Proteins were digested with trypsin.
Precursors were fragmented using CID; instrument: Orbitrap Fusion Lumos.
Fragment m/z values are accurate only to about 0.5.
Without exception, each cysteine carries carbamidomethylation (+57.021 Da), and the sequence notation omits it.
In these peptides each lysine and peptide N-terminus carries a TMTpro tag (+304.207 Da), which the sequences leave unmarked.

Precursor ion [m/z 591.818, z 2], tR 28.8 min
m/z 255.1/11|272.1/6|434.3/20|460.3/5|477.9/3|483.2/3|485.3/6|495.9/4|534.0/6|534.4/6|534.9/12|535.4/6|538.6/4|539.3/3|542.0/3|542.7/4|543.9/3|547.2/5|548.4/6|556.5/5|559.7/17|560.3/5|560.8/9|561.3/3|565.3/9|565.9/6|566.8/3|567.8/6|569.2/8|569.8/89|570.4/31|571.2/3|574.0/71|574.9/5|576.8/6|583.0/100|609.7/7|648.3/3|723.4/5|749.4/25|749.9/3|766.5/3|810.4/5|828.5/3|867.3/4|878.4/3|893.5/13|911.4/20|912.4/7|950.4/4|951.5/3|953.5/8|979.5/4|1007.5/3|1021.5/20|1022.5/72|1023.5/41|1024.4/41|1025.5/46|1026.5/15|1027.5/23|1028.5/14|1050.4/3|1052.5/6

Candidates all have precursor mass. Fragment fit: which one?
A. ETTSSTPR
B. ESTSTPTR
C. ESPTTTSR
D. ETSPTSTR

A, namely ETTSSTPR. How many b and y ions does each candidate match? 10 for A, 4 for B, 3 for C and 5 for D.

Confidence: 0.99
Marked peaks:
255.1	y2-NH3+
272.1	y2+
434.3	b1+
460.3	y4+
547.2	y5+
583.0	parent-H2O++
648.3	y6+
723.4	b4+
749.4	y7+
810.4	b5+
893.5	b6-H2O+
911.4	b6+
912.4	b6+ iso1